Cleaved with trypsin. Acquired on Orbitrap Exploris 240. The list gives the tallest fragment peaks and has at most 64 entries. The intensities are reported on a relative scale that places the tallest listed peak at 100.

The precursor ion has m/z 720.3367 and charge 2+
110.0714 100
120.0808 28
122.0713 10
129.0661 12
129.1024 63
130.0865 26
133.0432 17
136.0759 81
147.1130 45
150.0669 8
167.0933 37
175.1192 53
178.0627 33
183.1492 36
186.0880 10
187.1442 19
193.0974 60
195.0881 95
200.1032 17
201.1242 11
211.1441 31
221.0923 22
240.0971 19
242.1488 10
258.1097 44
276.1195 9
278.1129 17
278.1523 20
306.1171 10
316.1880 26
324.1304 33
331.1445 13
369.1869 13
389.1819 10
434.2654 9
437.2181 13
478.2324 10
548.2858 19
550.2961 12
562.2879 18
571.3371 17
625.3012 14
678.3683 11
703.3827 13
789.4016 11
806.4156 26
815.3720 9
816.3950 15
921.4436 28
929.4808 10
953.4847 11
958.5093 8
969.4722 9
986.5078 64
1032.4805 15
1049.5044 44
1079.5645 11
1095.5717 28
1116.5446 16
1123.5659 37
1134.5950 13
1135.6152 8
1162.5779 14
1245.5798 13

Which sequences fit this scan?
GHEYSIQFAEMK (confident)

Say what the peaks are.
147.1130,y1
278.1523,y2
478.2324,y4
625.3012,y5
953.4847,y8
1116.5446,y9
1245.5798,y10
195.0881,b2
324.1304,b3
815.3720,b7
129.1024,y1-H2O
130.0865,y1-NH3
389.1819,y3-H2O
306.1171,b3-H2O
167.0933,a2
110.0714,immonium H
120.0808,immonium F
136.0759,immonium Y

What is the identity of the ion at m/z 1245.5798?
Identity of m/z 1245.5798: y10 - the last 10 residues (EYSIQFAEMK), charge 1+.

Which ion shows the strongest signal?
Ion immonium H is the peak at m/z 110.0714: the immonium ion of histidine.

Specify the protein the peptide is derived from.
Tenascin (TNC, G1TW43), residues 2357 to 2368.